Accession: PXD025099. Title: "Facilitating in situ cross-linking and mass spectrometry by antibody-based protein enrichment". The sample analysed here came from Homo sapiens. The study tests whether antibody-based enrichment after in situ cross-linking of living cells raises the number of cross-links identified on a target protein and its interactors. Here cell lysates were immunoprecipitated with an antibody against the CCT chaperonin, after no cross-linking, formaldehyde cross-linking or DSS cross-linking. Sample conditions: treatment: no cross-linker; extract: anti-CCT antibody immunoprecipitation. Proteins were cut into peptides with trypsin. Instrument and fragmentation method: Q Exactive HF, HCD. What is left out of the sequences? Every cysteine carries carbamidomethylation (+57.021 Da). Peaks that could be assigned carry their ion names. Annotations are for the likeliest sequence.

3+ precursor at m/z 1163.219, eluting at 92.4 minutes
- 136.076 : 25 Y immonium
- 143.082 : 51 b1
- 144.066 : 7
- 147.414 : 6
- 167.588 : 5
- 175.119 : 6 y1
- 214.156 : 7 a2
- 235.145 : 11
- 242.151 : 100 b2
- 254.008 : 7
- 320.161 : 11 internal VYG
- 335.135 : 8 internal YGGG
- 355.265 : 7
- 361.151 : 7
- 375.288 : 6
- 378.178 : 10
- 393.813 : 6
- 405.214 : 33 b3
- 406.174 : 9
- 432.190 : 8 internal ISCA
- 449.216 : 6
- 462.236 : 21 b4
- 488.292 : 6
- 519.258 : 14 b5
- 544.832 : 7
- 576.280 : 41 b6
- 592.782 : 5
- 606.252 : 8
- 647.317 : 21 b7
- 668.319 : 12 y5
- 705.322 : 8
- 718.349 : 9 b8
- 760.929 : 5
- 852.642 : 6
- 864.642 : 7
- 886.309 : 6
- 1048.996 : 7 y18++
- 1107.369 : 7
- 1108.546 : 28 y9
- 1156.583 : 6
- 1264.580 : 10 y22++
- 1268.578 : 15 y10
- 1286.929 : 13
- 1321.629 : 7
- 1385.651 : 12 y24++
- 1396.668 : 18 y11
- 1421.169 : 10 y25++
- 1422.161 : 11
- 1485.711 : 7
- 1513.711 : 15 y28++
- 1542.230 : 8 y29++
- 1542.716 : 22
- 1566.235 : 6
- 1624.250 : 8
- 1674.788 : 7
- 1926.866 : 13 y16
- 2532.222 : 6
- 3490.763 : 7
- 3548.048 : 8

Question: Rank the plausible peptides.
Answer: {"[+43.0058]-VVYGGGAAEISCALAVSQEADKCPTLEQYAMR": 0.90}

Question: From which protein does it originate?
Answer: T-complex protein 1 subunit epsilon (CCT5, P48643), residues 418 to 449.

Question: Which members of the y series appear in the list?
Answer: y1, y5, y9, y10, y11, y16, y18, y22, y24, y25, y28 and y29.